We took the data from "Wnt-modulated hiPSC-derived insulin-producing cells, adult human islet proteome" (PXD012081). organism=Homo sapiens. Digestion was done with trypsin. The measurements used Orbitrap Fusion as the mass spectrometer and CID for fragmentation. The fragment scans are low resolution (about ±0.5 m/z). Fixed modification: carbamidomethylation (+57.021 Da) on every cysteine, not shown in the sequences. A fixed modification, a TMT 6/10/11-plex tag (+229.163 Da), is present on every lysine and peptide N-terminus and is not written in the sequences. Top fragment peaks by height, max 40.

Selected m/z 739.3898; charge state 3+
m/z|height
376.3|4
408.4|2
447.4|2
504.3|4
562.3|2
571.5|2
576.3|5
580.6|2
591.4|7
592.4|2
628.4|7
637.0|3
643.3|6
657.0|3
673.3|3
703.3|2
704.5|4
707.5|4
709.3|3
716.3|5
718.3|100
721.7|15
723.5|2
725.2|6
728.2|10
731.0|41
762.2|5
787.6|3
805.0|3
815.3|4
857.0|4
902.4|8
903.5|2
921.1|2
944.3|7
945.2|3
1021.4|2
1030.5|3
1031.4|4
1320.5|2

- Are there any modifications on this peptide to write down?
  Negative.

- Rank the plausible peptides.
  1) ALGGDVSDQSLESHSQK	0.99

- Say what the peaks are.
  376.3 [y1+]; 504.3 [y2+]; 591.4 [y3+]; 728.2 [y4+]; 815.3 [y5+]; 408.4 [y5++]; 787.6 [y12++]; 902.4 [y15++]; 643.3 [b5+]; 857.0 [b15++]; 921.1 [b16++]; 592.4 [y3+ isotope]

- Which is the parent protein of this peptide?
  G patch domain-containing protein 8 (GPATCH8, Q9UKJ3), residues 485 to 501.